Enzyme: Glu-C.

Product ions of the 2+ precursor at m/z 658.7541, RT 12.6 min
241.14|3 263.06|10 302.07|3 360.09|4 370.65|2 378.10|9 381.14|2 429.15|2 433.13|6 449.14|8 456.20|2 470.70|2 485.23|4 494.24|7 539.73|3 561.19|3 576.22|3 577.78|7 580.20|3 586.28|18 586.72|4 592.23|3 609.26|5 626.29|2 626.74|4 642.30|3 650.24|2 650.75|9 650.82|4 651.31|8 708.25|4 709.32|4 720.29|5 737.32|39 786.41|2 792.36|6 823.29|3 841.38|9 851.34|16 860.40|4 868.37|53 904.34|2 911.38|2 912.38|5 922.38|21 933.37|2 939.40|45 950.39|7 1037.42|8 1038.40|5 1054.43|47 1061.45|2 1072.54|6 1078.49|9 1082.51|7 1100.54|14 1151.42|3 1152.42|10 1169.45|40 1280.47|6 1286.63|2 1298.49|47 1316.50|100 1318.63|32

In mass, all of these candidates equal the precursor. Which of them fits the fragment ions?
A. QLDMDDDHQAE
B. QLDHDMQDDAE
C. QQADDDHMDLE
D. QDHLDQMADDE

D, which is QDHLDQMADDE. Matched b and y ions stand at 1 for A, 7 for B, 1 for C and 10 for D.

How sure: almost certain, 99%
Ions assigned: 580.20 = y5 | 708.25 = y6 | 823.29 = y7 | 494.24 = b4 | 609.26 = b5 | 737.32 = b6 | 868.37 = b7 | 939.40 = b8 | 1054.43 = b9 | 1169.45 = b10 | 592.23 = b5-NH3 | 720.29 = b6-NH3 | 851.34 = b7-NH3 | 922.38 = b8-NH3 | 1151.42 = b10-H2O | 1152.42 = b10-NH3 | 576.22 = b10-H2O++ | 650.24 = parent-NH3++ | 1316.50 = parent